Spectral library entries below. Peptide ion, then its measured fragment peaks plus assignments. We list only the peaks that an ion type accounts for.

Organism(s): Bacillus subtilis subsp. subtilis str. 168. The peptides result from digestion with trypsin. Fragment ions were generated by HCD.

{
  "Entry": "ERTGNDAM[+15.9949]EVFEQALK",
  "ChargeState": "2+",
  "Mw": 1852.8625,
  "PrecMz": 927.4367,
  "mz": [101.071,101.107,102.055,120.080,129.101,130.085,147.112,260.196,331.232,405.176,442.265,459.288,510.699,673.286,735.400,895.440,956.400,1020.393,1055.463,1119.465,1266.545,1395.569,1459.641],
  "relInt": [21.0,4.8,7.0,28.8,100.0,30.9,38.5,32.6,20.1,10.4,4.5,10.8,8.4,31.3,7.0,60.9,22.4,16.8,9.3,30.3,7.6,16.9,7.3],
  "annotation": ["imm Q","imm K","a1","imm F","y1-H2O","y1-NH3","y1","y2","y3","FEQ internal","y4-NH3","y4","b9(2+)","b6","y6","p-CH4SO(2+)","b9-CH4SO","b9","b10-CH4SO","b10","b11","b12","b13-CH4SO"]
}
Posterior probability: 0.99

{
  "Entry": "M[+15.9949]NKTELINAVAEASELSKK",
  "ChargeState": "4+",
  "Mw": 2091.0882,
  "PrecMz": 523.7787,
  "mz": [102.055,129.102,130.086,147.112,275.205,285.154,299.170,326.170,344.180,362.238,437.238,473.221,475.323,481.759,531.297,604.368,620.268,669.356,691.396,705.360,733.351,762.432,846.431,873.464,891.475,962.512,1061.582],
  "relInt": [20.8,100.0,11.8,15.7,8.4,21.5,7.3,7.6,8.5,15.5,7.6,7.2,14.4,14.6,7.9,8.1,25.6,10.5,26.2,6.7,44.5,33.0,9.3,6.8,26.5,52.3,14.2],
  "annotation": ["imm E","y1-H2O","y1-NH3","y1","y2","NAV internal","INA internal","TEL-H2O internal","TEL internal","y3","y8-H2O(2+)","b4-H2O","y4","y9(2+)","y10(2+)","y5","b5","b6-CH4SO","y6","a6","b6","y7","b7","y8-H2O","y8","y9","y10"]
}
Posterior probability: 0.99